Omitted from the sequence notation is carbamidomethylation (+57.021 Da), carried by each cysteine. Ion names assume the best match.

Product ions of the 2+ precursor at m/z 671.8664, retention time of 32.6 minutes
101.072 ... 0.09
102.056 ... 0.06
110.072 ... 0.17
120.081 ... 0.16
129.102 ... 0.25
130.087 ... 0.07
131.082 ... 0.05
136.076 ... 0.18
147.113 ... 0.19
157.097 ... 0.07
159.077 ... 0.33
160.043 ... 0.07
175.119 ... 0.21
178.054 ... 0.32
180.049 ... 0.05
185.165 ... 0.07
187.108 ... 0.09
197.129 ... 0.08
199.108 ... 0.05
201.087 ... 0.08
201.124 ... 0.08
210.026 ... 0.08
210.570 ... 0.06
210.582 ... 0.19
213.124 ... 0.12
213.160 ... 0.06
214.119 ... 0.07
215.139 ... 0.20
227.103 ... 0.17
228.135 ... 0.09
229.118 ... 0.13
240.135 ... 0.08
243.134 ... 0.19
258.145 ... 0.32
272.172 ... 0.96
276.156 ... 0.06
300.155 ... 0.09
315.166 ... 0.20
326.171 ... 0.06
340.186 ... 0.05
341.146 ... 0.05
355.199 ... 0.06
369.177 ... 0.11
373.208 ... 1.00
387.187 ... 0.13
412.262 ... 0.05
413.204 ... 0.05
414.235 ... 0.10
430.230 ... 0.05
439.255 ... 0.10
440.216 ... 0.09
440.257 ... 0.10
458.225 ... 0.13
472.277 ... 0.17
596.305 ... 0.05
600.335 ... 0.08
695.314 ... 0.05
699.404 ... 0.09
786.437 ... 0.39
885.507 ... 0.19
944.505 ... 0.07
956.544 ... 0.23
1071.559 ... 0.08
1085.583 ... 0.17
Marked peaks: 147.113 -> y1 | 276.156 -> y2 | 373.208 -> y3 | 472.277 -> y4 | 600.335 -> y5 | 699.404 -> y6 | 786.437 -> y7 | 885.507 -> y8 | 956.544 -> y9 | 1085.583 -> y10 | 159.077 -> b2 | 258.145 -> b3 | 387.187 -> b4 | 458.225 -> b5 | 129.102 -> y1-H2O | 130.087 -> y1-NH3 | 355.199 -> y3-H2O | 240.135 -> b3-H2O | 369.177 -> b4-H2O | 440.216 -> b5-H2O | 131.082 -> a2 | 430.230 -> a5 | 157.097 -> int. GV | 187.108 -> int. VS | 197.129 -> int. VP | 199.108 -> int. PE-CO | 201.087 -> int. EA | 201.124 -> int. VE-CO | 227.103 -> int. PE | 228.135 -> int. VQ | 229.118 -> int. VE | 300.155 -> int. VEA | 315.166 -> int. SVQ | 326.171 -> int. VPE | 414.235 -> int. VSVQ | 101.072 -> imm. Q | 102.056 -> imm. E
Ranking:
- TGVEAVSVQVPEK (near certain, 99%)
PTMs: none; Formula: C58H99N15O21; Mass error: +3.2 ppm; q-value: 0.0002; From protein: EF-hand domain-containing protein (BOX15_Mlig031539g2, A0A267GKA7); Position in protein: 197-209

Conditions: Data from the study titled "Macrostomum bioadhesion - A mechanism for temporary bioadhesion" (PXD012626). Sampled organism(s): Macrostomum lignano. Sample details: strain: DV1; material: tail tissue; extract: deglycosylated. The peptides result from digestion with trypsin. Measured on Q Exactive (HCD).